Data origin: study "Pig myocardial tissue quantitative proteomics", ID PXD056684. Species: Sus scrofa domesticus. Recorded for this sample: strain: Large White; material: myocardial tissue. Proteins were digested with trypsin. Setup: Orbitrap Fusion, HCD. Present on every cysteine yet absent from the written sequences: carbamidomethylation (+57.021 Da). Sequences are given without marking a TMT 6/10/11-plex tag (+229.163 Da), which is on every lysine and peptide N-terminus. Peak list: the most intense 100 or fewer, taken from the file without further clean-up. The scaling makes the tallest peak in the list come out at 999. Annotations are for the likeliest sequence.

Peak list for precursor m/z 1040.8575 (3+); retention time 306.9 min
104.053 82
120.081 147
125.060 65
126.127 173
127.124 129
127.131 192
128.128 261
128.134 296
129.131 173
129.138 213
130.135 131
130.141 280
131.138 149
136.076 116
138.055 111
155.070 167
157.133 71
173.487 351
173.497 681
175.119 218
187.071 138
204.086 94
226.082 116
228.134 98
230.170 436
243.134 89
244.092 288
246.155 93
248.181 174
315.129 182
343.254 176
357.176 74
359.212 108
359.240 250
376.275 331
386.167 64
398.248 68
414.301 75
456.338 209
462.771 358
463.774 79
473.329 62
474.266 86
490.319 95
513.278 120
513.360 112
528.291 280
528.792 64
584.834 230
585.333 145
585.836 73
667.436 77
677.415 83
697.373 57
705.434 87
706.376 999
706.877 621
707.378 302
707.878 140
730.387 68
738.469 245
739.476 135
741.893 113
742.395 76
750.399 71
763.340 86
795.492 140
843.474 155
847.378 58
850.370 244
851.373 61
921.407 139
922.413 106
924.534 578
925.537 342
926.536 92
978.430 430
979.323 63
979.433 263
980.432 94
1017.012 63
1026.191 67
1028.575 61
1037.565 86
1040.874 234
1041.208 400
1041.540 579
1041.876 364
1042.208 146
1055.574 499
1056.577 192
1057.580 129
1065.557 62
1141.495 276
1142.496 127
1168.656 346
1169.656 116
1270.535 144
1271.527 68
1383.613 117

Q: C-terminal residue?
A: The residue is arginine (R).

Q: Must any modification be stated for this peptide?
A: No.

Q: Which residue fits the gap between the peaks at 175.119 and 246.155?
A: For a gap of 71.036, the match is alanine (A), with residue mass 71.037.

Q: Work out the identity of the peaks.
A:
175.119 → y1 +R
246.155 → y2 +A
359.240 → y3 +I
474.266 → y4 +D
763.340 → y6 +CE
850.370 → y7 +S
921.407 → y8 +A
978.430 → y9 +G
1141.495 → y10 +Y
1270.535 → y11 +E
1383.613 → y12 +L
343.254 → b1 +I
456.338 → b2 +I
513.360 → b3 +G
667.436 → b5 +PG
738.469 → b6 +A
795.492 → b7 +G
924.534 → b8 +E
1055.574 → b9 +M
1168.656 → b10 +I
1037.565 → b9-H2O
315.129 → internal NEA
357.176 → internal INE
386.167 → internal NEAA
104.053 → immonium M
136.076 → immonium Y
230.170 → whole tag
126.127 → reporter
127.124 → reporter
127.131 → reporter
128.128 → reporter
128.134 → reporter
129.131 → reporter
129.138 → reporter
130.135 → reporter
130.141 → reporter
131.138 → reporter
739.476 → b6 isotope
851.373 → y7 isotope
922.413 → y8 isotope
925.537 → b8 isotope
926.536 → b8 2nd isotope
979.433 → y9 isotope
980.432 → y9 2nd isotope
1056.577 → b9 isotope
1057.580 → b9 2nd isotope
1142.496 → y10 isotope
1169.656 → b10 isotope
1271.527 → y11 isotope

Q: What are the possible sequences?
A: IIGPGAGEMINEAALALEYGASCEDIAR
Confidence: almost certain

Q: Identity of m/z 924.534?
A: At m/z 924.534 the ion is b8, which denotes the first 8 residues (IIGPGAGE), charge 1+.